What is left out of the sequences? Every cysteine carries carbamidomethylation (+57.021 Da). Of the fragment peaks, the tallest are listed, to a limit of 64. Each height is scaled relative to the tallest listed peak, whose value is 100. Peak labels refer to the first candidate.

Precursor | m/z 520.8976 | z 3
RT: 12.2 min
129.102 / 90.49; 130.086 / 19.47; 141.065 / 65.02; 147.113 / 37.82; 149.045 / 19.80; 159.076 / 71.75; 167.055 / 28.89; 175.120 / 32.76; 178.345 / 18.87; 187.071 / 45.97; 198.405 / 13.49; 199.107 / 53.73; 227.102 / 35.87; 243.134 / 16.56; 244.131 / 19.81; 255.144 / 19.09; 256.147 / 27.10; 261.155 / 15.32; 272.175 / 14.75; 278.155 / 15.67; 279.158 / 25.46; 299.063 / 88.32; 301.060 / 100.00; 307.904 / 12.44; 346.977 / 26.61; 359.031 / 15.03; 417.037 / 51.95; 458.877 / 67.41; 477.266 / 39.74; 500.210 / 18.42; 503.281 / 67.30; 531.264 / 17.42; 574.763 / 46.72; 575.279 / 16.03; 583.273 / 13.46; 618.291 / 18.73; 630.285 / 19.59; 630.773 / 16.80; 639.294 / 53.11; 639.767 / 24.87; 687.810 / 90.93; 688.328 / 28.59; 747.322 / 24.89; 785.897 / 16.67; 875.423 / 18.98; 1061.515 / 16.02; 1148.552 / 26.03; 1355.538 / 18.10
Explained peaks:
147.113: y1 +K
261.155: y2 +N
618.291: y5 +ENN
747.322: y6 +E
875.423: y7 +K
574.763: y10²⁺ +SGE
639.294: y11²⁺ +E
687.810: y12²⁺ +P
458.877: y12³⁺
187.071: b2 +GE
129.102: y1-H2O
130.086: y1-NH3
244.131: y2-NH3
630.285: y11-H2O²⁺
630.773: y11-NH3²⁺
159.076: a2
Sequence: GEPESGEKEENNNK (confidence 99%)
PTMs: none | Elemental formula: C61H97N19O29 | Explained intensity: 40% | Source protein: Heterochromatin protein 1-binding protein 3 (Hp1bp3, Q3TEA8) | Location: 98-111 | Species: Mus musculus | Measured neutral mass: 1559.671 Da | Order taken from the database: G1-E2, S5-E7, E10-N12

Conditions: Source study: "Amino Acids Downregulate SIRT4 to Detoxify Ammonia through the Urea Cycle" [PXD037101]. The sample comes from Mus musculus. Conditions of this sample: material: liver; extract: carbamyl-lysine peptide immunoenrichment. The enzyme used for digestion was trypsin. Tandem mass spectra were obtained on Orbitrap Fusion Lumos by means of HCD fragmentation.